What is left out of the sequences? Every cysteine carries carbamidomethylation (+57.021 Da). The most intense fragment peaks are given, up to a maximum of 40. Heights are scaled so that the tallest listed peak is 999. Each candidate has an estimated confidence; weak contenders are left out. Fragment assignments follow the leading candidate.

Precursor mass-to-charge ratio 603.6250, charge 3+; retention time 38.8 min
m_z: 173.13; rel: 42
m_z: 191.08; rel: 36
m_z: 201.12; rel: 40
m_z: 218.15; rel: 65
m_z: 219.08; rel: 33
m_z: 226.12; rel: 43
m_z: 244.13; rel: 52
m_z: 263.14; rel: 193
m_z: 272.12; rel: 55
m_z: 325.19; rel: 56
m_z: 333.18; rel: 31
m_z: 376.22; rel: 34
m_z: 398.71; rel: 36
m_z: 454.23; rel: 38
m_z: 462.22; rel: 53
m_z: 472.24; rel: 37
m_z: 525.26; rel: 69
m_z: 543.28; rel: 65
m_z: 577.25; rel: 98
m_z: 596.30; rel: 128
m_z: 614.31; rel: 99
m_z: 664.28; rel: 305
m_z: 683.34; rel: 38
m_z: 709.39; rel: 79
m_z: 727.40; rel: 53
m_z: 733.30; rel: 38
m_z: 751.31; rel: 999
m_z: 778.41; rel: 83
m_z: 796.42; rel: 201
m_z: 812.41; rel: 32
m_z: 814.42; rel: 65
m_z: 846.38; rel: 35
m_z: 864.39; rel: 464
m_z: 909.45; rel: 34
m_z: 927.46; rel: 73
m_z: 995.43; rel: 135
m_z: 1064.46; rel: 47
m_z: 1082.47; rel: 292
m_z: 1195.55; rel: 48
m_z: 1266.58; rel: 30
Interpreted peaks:
m/z 751.31: y7
m/z 864.39: y8
m/z 664.28: y6
m/z 1082.47: y10
m/z 796.42: b9-H2O
m/z 995.43: y9
m/z 596.30: b7-H2O
m/z 614.31: b7
m/z 577.25: y5
m/z 709.39: b8-H2O
m/z 927.46: b10-H2O
m/z 525.26: b6-H2O
m/z 218.15: y2
m/z 543.28: b6
m/z 325.19: b4-H2O
m/z 272.12: AEA internal
m/z 727.40: b8
m/z 462.22: y4
m/z 244.13: b3
m/z 1195.55: y11
m/z 1064.46: y10-H2O
m/z 226.12: b3-H2O
m/z 201.12: y2-NH3
m/z 733.30: y7-H2O
m/z 191.08: SM-CO internal
m/z 846.38: y8-H2O
m/z 219.08: SM internal
m/z 333.18: y3
m/z 1266.58: y12
Peptide matches:
1. AATVAEAISMLSSDEDAK (98%)
Molecular formula: C74H125N19O31S
Theoretical neutral mass: 1807.8510 Da
Precursor error: +1.2 ppm
Organism: Ferrimicrobium acidiphilum
Order not fixed by the main ion series: A1-T3, V4-E6, A17-K18

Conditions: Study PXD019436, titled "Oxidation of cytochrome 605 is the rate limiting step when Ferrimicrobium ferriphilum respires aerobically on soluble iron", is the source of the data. The sample was prepared from Ferrimicrobium acidiphilum DSM 19497. Conditions of this sample: strain: DSM 19497; material: cells. The peptides result from digestion with trypsin. MS/MS on Orbitrap Fusion, fragmentation by HCD.